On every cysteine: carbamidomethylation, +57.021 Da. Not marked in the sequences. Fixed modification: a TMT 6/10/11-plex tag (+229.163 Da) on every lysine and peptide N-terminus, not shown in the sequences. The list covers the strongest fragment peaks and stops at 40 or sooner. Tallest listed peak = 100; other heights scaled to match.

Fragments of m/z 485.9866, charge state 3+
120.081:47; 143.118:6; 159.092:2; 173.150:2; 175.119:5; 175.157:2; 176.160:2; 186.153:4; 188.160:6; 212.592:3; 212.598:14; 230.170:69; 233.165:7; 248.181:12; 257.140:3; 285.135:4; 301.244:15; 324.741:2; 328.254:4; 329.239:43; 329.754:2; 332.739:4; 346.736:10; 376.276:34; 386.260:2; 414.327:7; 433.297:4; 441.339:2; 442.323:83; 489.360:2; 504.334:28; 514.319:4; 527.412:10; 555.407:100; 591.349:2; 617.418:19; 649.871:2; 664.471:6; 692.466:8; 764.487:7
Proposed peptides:
#1 VLLHFIQK, almost certain
Explained intensity: 84%
Backbone bonds with an ion: 7 of 7
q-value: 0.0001
From protein: Prostamide/prostaglandin F synthase (Prxl2b, Q9DB60)
Protein's organism: Mus musculus
Precursor neutral mass: 1454.938 Da
Order taken from the database: none
Labelled peaks:
m/z 120.08: imm. F
m/z 230.17: intact tag
m/z 257.14: internal HF-CO
m/z 285.14: internal HF
m/z 301.24: a1+
m/z 329.24: b1+
m/z 346.74: b4++
m/z 376.28: y1+
m/z 414.33: a2+
m/z 442.32: b2+
m/z 504.33: y2+
m/z 527.41: a3+
m/z 555.41: b3+
m/z 617.42: y3+
m/z 664.47: a4+
m/z 692.47: b4+
m/z 764.49: y4+

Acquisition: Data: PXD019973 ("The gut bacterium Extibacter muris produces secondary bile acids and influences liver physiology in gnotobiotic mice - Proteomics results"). The sample was prepared from Mus musculus. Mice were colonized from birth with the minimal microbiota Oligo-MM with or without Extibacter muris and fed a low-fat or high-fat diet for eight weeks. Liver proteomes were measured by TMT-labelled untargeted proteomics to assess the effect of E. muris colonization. Conditions of this sample: material: liver. enzyme=trypsin. Data were collected on Q Exactive HF.